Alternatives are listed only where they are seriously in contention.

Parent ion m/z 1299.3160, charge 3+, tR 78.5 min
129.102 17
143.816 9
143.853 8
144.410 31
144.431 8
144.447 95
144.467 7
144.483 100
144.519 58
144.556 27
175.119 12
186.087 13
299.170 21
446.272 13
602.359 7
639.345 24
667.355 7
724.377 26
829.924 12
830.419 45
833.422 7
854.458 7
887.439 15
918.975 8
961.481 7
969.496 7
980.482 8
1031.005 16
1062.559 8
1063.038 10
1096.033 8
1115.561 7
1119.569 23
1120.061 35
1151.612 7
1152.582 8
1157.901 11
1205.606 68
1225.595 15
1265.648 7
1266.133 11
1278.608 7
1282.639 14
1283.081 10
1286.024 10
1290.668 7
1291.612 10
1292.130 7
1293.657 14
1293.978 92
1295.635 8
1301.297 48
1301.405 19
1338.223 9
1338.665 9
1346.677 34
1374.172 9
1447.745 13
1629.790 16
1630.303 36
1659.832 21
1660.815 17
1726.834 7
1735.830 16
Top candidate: NALKPDNRIESEGGLIETWNPNNKPFQC[+57.0215]AGVALSR
Confidence: 0.99
Also possible: none in contention
Formula: C168H267N51O54S; Theoretical neutral mass: 3894.9435 Da; Precursor mass error: -4.5 ppm; Cleavages seen: 16 of 34; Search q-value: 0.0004; Cleavage: one end was not made by the enzyme
Assigned peaks: 175.12 y1 | 186.09 b2 | 299.17 b3 | 446.27 y4 | 602.36 y6 | 639.35 b6 | 667.36 y12++ | 724.38 y13++ | 829.92 y15++ | 833.42 y8 | 854.46 b16++ | 918.98 b17++ | 961.48 y9 | 969.50 b18++ | 1119.57 b20++ | 1120.06 b20++ 13C | 1151.61 b10 | 1205.61 y11 | 1293.66 p-NH3+++ | 1447.75 y13 | 1726.83 y31-NH3++

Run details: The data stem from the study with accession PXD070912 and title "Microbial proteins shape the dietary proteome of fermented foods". Sample details: material: tempeh; extract: SDS lysate, S-Trap tryptic peptides. The protein sample was treated with trypsin for digestion. Fragment spectra were generated by HCD and measured on Orbitrap Exploris 480.